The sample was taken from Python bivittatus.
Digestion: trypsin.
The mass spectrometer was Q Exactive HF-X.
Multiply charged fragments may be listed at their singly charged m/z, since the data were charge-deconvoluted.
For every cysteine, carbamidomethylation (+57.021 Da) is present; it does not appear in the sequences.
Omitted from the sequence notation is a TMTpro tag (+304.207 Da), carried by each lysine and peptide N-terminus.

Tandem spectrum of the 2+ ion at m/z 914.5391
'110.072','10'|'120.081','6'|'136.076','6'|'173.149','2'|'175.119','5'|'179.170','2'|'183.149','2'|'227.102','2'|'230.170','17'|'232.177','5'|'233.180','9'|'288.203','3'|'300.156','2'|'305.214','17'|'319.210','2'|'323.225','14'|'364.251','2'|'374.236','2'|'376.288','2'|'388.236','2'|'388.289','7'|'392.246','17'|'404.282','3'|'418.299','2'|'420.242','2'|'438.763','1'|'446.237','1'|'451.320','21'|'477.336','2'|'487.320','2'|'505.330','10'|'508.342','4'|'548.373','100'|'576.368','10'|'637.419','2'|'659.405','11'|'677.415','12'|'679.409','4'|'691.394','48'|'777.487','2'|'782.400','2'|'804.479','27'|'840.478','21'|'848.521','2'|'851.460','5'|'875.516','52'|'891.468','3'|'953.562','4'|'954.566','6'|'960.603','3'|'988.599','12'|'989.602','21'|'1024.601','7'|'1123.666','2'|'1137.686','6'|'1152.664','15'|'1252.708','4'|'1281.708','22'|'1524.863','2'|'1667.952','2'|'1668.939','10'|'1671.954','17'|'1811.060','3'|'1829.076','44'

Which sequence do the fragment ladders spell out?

The precursor ion at m/z 914.5391 carries charge 2+, so its neutral mass is 1827.064 Da.

y series, C-terminal residue first, counted from water plus a proton (19.018):
y1 451.320: +432.302 = K(+304.21)
y2 548.373: +97.053 = P
y3 677.415: +129.042 = E
y4 840.478: +163.063 = Y
y5 953.562: +113.084 = L/I
y6 1024.601: +71.039 = A
y7 1137.686: +113.085 = L/I
y8 1252.708: +115.022 = D
From the final y ion to the whole peptide (MH+): 575.36 = an unassigned stretch

b series, N-terminal residue first, counted from a proton (1.007):
b1 392.246: +391.239 = S with the terminal +304.21
b2 505.330: +113.084 = L/I
b3 576.368: +71.038 = A
b4 691.394: +115.026 = D
b5 804.479: +113.085 = L/I
b6 875.516: +71.037 = A
b7 988.599: +113.083 = L/I

The matched peptide reads SLADLAIYEPK and has a calculated mass of 1827.064 Da. The steps do not tell L from I, so the letters chosen there are not shown by the ladders.

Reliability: 0.99
What each peak is: 451.32 -> y1, 548.37 -> y2, 677.42 -> y3, 840.48 -> y4, 953.56 -> y5, 1024.60 -> y6, 1137.69 -> y7, 1252.71 -> y8, 392.25 -> b1, 505.33 -> b2, 576.37 -> b3, 691.39 -> b4, 804.48 -> b5, 875.52 -> b6, 988.60 -> b7, 659.41 -> y3-H2O, 487.32 -> b2-H2O, 364.25 -> a1, 477.34 -> a2, 960.60 -> a7, 227.10 -> internal EP, 300.16 -> internal LAD, 136.08 -> imm(Y), 305.21 -> cleaved tag